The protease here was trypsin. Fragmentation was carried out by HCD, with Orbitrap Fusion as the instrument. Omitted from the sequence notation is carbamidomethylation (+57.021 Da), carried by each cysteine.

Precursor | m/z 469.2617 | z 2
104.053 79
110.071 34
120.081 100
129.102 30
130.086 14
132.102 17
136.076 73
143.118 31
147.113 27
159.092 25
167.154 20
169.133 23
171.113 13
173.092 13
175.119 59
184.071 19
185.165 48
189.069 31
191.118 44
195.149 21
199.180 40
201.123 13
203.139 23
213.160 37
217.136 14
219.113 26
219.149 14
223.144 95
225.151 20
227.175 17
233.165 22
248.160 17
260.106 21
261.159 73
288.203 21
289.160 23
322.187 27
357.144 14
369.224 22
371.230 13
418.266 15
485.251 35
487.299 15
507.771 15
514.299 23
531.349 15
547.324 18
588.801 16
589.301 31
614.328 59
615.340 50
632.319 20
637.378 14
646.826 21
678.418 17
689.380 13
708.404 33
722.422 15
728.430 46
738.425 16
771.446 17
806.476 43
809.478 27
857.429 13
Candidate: MGAFLAVTK, probability 0.99
Mods: none | Molecular formula: C43H72N10O11S | Calculated monoisotopic mass: 936.5103 Da | Backbone bonds with an ion: 7 of 8 | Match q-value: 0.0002 | Neutral mass: 936.509 Da
Ions assigned:
imm M	104.05
imm F	120.08
y1-H2O	129.10
y1-NH3	130.09
y1	147.11
b2	189.07
y4-NH3++	201.12
y2	248.16
b3	260.11
y4	418.27
y5	531.35
y6	678.42
y8	806.48